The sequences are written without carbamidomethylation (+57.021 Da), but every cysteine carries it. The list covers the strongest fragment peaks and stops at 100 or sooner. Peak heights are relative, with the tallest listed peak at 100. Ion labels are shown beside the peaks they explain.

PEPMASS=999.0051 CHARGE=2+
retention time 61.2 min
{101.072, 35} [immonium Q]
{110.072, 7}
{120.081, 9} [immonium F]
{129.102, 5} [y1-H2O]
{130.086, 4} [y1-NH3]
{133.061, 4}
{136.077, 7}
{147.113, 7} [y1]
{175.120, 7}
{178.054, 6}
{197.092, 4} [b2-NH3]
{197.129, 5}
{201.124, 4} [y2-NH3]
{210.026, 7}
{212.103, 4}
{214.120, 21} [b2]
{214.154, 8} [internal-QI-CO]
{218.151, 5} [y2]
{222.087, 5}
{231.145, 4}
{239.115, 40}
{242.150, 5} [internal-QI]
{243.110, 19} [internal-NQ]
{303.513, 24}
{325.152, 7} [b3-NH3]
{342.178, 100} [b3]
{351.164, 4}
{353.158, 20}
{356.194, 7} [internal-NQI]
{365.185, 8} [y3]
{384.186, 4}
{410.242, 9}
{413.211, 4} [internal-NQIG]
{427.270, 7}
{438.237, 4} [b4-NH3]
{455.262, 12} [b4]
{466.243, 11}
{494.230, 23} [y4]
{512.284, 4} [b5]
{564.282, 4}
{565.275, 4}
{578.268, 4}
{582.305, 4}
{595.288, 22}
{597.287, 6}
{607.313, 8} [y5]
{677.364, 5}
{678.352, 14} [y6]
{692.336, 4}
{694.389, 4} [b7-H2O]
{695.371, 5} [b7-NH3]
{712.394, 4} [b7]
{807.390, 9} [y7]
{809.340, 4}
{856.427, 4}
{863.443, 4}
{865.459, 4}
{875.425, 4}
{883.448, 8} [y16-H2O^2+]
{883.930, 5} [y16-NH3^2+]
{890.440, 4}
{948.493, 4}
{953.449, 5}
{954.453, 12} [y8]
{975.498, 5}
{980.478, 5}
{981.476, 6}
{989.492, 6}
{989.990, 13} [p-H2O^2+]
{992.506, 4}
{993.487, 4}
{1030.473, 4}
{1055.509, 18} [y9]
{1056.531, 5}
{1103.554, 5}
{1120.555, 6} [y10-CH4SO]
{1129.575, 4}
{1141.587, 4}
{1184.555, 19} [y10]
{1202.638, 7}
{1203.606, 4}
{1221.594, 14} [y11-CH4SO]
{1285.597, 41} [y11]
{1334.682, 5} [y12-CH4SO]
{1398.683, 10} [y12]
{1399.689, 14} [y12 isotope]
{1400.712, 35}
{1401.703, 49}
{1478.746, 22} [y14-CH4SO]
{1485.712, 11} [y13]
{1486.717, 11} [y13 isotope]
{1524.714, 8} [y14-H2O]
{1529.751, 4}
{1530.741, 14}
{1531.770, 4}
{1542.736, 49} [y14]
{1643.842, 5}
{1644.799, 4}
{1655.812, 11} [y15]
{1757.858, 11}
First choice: VNQIGSLTETFEAIEM(ox)AK (confident, 99%)
Elemental formula: C86H141N21O31S | Calculated monoisotopic mass: 1995.9823 Da | Intensity explained: 58% | Measured neutral mass: 1995.996 Da | Residues whose order the peaks leave open: V1-N2
Probably mixed in: THNLEPYFESFINNLR [z=2] - y1 175.120, b2 239.115, b3 353.158, b4 466.243, b5 595.288, b6 692.336

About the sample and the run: The material is from Cohnella sp. Enzyme used for proteolysis: trypsin. Instrument used: Q Exactive HF. Fragmentation used: HCD.